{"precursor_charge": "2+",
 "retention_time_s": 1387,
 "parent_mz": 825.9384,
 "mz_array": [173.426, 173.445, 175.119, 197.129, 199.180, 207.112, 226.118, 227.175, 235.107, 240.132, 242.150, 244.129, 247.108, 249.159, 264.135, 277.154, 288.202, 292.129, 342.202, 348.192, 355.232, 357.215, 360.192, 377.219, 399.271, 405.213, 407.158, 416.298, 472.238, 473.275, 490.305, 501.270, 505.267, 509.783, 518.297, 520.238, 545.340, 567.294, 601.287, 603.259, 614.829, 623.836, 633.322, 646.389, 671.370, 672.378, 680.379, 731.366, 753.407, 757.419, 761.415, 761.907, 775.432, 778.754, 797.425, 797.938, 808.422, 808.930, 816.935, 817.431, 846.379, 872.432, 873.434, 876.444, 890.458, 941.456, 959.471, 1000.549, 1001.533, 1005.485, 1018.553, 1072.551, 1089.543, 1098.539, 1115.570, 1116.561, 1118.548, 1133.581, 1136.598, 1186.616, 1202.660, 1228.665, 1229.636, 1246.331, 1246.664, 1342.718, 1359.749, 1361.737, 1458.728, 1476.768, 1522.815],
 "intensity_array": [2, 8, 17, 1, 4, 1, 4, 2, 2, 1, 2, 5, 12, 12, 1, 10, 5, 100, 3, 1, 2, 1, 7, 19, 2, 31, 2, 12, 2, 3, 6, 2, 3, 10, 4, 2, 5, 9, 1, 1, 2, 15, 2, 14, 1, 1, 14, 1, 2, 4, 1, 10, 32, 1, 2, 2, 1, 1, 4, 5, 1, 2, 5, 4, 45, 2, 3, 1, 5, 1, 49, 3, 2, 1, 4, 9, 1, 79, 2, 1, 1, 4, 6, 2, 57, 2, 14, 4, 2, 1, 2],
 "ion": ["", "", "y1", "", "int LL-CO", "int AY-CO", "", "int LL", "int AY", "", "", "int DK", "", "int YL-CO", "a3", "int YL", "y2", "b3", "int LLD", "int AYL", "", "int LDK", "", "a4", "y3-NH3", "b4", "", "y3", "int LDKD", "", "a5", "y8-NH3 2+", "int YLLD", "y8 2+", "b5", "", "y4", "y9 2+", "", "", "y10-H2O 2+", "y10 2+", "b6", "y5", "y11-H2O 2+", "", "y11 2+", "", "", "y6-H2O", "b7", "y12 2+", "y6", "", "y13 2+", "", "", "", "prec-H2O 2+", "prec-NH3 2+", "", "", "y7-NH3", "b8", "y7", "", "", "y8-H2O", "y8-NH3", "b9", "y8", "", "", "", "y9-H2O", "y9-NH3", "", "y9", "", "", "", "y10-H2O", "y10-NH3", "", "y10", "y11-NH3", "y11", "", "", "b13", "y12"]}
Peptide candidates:
1. GAYLLDKDETEKIR [firm]
Calculated mass: 1649.8625 Da
Explained intensity: 89%
Bond coverage: 13 of 13
Order taken from the database: none

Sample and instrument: The sample derives from Clostridioides difficile 630. Sample details: strain: 630; material: cell lysate; extract: RNA-bait pull-down eluate (streptavidin beads). Peptides were generated by digestion with trypsin. The measurements used Orbitrap Fusion as the mass spectrometer and HCD for fragmentation.